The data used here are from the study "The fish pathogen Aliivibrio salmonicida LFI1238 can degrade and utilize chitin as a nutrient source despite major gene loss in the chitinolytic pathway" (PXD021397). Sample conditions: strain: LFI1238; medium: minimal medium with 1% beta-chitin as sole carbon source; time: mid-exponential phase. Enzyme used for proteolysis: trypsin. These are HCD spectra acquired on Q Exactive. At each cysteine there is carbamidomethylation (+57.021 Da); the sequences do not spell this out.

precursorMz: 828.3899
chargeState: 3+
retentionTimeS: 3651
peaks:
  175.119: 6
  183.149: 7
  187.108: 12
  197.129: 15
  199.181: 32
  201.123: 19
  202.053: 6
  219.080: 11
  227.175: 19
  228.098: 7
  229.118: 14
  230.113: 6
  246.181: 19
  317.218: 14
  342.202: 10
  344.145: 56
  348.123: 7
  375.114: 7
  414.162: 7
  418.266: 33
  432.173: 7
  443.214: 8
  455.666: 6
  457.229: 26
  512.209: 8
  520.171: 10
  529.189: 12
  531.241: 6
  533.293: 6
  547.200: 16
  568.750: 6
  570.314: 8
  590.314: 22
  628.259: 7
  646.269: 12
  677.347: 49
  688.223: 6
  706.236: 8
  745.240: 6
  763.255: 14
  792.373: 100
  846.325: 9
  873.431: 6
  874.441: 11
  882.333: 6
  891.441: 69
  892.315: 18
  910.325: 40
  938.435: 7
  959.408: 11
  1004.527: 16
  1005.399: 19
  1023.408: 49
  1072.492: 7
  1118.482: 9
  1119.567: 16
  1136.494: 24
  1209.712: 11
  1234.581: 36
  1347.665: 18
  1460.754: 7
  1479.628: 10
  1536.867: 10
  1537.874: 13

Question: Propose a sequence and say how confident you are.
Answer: AM(+15.99)EGDGEGFIIIDDLVDSGDTAVK [0.99]

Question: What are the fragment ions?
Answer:
199.181,internal-II-CO
201.123,y4-NH3++
219.080,b2
227.175,internal-II
229.118,internal-ID
246.181,y2
317.218,y3
342.202,internal-IID
344.145,internal-IDD
348.123,b3
375.114,internal-DSGD
418.266,y4
443.214,internal-DDLV
457.229,internal-IIDD
520.171,b5
533.293,y5
590.314,y6
677.347,y7
688.223,b7-H2O
706.236,b7
745.240,b8-H2O
763.255,b8
792.373,y8
846.325,b9-CH4SO
873.431,y9-H2O
882.333,a9
891.441,y9
892.315,b9-H2O
910.325,b9
959.408,b10-CH4SO
1004.527,y10
1005.399,b10-H2O
1023.408,b10
1072.492,b11-CH4SO
1118.482,b11-H2O
1136.494,b11
1234.581,y12
1347.665,y13
1460.754,y14
1479.628,b14

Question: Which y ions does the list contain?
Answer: y2, y3, y4, y5, y6, y7, y8, y9, y10, y12, y13 and y14.

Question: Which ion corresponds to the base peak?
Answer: m/z 792.373 is due to y8, that is, the last 8 residues (DSGDTAVK), charge 1+.

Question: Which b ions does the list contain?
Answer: b2, b3, b5, b7, b8, b9, b10, b11 and b14.

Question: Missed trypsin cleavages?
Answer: No missed cleavages.